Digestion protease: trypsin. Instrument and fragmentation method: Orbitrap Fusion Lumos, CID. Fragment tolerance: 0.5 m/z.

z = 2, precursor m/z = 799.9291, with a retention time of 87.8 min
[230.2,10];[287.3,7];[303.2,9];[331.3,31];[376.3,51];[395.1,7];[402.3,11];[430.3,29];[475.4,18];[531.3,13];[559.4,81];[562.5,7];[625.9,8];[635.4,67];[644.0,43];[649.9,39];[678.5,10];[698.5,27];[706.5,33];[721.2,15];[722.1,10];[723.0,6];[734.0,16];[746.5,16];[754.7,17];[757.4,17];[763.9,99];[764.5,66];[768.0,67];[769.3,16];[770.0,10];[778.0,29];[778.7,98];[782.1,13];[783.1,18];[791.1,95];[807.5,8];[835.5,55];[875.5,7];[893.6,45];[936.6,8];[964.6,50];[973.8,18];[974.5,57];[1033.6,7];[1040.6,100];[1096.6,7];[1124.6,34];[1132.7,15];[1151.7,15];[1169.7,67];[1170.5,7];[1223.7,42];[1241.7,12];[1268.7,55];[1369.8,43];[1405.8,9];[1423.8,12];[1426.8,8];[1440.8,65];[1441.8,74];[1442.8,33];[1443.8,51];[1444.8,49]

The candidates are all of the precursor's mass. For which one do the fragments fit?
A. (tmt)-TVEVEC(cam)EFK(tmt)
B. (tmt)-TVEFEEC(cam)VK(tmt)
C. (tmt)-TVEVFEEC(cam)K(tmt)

Option: B; peptide: (tmt)-TVEFEEC(cam)VK(tmt).

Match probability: 0.99
Annotation:
1040.6  y_6
791.1  precursor-H2O 2+
559.4  b_3
635.4  y_3
1169.7  y_7
764.5  y_4
835.5  b_5
1268.7  y_8
376.3  y_1
964.6  b_6
893.6  y_5
1223.7  b_8
1124.6  b_7
706.5  b_4
331.3  b_1
430.3  b_2
475.4  y_2
746.5  y_4-H2O
1151.7  y_7-H2O
531.3  a_3
402.3  a_2
678.5  a_4
303.2  a_1
807.5  a_5
625.9  y_8-H2O 2+
936.6  a_6
1096.6  a_7
875.5  y_5-H2O
1170.5  y_7 13C